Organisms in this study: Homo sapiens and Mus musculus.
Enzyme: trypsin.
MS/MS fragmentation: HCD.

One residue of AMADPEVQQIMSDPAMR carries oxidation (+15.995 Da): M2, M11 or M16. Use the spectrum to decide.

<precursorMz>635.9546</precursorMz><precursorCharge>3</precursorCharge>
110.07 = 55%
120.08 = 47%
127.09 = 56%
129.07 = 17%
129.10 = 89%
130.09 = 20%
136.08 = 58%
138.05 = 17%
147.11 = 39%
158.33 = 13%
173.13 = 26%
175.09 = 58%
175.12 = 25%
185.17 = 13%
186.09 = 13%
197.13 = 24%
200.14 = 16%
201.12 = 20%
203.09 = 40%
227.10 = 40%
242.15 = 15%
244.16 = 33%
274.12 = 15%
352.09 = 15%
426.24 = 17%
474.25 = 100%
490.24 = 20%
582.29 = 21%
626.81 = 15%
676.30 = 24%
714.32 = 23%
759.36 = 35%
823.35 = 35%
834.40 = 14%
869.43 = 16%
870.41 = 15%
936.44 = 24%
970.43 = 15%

Localization to M11 is in line with y4 at 474.25 and y6 at 676.30; localization to M16 is not. ion(s): b2 at 203.09, y13++ at 759.36 and y7 at 823.35 | fits: M11 | does not fit: M2. The modification sits at M11, so the peptide is AMADPEVQQIM[Oxidation]SDPAMR.

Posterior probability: 0.98
Annotated peaks: [(474.25, "y4"), (175.09, "a2"), (203.09, "b2"), (759.36, "y13++"), (823.35, "y7"), (175.12, "y1"), (676.30, "y6"), (936.44, "y8"), (714.32, "b7"), (582.29, "internal-PEVQQ"), (274.12, "b3"), (970.43, "b9")]